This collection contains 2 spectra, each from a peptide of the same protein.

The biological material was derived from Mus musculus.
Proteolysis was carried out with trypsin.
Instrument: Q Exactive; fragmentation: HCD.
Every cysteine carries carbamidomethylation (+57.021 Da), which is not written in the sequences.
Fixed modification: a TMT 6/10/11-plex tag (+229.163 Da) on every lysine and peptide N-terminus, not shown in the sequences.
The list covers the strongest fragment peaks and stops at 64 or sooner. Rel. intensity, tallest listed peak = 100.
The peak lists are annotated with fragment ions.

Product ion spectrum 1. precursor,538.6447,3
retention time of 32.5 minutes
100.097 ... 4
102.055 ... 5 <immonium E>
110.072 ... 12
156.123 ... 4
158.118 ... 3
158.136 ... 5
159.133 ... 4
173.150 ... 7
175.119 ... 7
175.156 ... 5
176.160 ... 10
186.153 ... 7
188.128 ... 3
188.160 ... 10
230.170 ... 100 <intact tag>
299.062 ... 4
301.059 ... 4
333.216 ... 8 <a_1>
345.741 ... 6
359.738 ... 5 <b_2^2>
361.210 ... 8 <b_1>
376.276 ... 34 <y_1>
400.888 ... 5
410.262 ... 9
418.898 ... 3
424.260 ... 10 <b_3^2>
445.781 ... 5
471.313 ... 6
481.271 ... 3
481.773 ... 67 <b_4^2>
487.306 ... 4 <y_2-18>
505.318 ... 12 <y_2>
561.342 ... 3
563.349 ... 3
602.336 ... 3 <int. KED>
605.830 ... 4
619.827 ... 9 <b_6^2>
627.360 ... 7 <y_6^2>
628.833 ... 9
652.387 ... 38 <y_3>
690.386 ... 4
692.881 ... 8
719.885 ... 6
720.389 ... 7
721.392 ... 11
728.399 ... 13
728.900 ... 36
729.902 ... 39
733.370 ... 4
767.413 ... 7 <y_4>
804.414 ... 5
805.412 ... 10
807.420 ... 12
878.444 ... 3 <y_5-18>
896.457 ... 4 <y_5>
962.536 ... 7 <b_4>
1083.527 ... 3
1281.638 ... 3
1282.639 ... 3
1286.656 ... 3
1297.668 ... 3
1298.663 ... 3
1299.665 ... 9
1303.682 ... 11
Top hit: MKEDFEK - 99%

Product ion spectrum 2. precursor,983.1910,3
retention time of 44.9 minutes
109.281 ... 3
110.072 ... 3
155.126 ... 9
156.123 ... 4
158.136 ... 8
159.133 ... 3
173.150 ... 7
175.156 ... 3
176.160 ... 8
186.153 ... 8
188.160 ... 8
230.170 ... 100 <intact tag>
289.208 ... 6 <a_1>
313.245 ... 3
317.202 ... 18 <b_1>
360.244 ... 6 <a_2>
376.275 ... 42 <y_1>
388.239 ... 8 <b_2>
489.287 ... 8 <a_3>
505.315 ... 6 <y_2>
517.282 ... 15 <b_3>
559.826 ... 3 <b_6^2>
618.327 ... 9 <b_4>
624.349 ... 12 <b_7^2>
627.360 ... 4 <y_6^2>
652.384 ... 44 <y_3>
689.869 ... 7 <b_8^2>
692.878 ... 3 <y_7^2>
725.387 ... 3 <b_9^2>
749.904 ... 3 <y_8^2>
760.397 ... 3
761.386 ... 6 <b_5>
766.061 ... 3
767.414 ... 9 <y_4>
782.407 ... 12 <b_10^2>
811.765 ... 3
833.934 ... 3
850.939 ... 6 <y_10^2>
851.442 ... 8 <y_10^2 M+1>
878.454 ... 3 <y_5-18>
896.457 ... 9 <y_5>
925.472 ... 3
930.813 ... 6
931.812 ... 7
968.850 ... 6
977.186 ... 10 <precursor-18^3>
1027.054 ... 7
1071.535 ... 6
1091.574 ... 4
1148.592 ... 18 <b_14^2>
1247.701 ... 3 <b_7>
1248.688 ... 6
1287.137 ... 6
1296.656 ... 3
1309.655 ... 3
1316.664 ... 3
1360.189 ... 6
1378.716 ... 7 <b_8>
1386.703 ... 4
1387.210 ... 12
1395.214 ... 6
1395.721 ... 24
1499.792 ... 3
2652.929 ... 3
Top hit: SAETE(me)KEMANMKEDFEK - 90%

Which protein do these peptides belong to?
Myosin-4 (Myh4, Q5SX39).